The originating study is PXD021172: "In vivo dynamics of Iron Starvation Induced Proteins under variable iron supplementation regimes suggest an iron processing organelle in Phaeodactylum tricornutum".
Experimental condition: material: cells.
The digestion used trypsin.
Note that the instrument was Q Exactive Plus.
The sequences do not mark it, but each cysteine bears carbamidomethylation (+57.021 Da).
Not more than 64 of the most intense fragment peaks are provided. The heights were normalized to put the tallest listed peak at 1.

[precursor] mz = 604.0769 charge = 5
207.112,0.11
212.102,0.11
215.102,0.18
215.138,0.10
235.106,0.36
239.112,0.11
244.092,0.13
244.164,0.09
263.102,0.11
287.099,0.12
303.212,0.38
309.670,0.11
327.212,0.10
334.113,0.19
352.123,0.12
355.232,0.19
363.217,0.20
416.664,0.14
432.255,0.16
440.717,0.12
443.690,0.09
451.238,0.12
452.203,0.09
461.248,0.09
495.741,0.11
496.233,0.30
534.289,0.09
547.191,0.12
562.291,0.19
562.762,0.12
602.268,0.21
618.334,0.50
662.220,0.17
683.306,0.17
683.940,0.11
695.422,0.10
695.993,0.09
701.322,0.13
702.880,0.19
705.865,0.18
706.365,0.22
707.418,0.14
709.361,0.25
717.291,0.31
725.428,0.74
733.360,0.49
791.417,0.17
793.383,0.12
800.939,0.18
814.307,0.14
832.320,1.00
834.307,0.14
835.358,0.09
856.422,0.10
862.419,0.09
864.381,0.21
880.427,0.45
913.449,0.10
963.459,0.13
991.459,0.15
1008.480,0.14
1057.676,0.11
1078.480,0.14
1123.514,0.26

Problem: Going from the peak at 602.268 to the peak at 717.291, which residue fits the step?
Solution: It works out to 115.023, which fits aspartate (D) (residue mass 115.027).

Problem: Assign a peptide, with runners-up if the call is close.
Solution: GLRCDDDVDFTHSLYVDQFDWEKR [secure]

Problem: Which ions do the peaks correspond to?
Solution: 303.212 [y2], 432.255 [y3], 618.334 [y4], 309.670 [y4²⁺], 733.360 [y5], 880.427 [y6], 440.717 [y6²⁺], 1008.480 [y7], 1123.514 [y8], 793.383 [y12²⁺], 695.993 [y16³⁺], 327.212 [b3], 602.268 [b5], 717.291 [b6], 832.320 [b7], 416.664 [b7²⁺], 862.419 [y6-H2O], 991.459 [y7-NH3], 495.741 [y7-H2O²⁺], 496.233 [y7-NH3²⁺], 814.307 [b7-H2O], 215.102 [internal-DV], 235.106 [internal-DF-CO], 239.112 [internal-TH], 244.092 [internal-DQ], 263.102 [internal-DF], 547.191 [internal-RCDD]

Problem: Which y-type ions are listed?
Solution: y2, y3, y4, y5, y6, y7, y8, y12 and y16.

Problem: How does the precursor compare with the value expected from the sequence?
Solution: Calculated m/z 604.0764 implies an error of +0.8 ppm.

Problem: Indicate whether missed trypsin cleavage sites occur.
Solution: Total missed: 2 (after R3 and K23).